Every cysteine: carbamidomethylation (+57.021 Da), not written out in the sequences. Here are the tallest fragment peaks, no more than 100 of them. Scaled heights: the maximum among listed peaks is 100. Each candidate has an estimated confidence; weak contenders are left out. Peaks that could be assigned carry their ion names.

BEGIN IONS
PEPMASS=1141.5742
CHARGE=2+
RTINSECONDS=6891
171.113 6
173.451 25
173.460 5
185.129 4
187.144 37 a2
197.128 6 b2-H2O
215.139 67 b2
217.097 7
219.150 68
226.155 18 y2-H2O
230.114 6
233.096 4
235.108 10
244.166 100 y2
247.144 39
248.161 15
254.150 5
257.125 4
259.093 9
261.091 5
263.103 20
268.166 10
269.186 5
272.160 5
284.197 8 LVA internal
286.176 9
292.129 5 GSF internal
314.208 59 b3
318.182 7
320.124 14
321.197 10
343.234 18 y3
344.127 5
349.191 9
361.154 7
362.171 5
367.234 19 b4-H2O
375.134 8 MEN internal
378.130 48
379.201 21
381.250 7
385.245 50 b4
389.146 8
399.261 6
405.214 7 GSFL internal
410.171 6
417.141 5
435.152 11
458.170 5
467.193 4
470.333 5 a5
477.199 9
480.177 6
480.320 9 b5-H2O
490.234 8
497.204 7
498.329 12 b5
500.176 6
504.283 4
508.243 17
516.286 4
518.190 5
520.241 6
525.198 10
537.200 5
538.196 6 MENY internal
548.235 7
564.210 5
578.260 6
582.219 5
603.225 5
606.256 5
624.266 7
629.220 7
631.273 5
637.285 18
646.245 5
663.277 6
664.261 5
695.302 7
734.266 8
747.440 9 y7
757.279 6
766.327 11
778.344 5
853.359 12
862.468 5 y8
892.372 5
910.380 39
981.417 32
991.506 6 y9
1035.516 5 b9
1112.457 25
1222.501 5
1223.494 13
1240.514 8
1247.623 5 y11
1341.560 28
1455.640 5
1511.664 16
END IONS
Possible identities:
1. TLVAIMENYQQEDGSFLVPK | very high
Modifications: none; Theoretical neutral mass: 2281.1300 Da; Intensity explained: 36%; Bond coverage: 10 of 19; Taxon: Fusobacterium nucleatum; Residues whose order the peaks leave open: T1-L2, M6-Y9, G14-L17, P19-K20
Likely interfering peptide: FVFDDFGLTQMAGSEEEMTK (2+), giving b2 at 247.144 | y2 at 248.161 | y3 at 379.201 | y4 at 508.243 | b5 at 624.266 | y5 at 637.285 | y6 at 766.327 | y7 at 853.359 | y8 at 910.380 | y9 at 981.417 | y10 at 1112.457 | y11 at 1240.514 | y12 at 1341.560 | y14 at 1511.664

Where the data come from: The specimen is from Fusobacterium nucleatum subsp. nucleatum ATCC 23726. Recorded for this sample: strain: ATCC 23726; material: cells; genome: NZ_CP028109.1. Protease: trypsin. These are HCD spectra acquired on Orbitrap Fusion.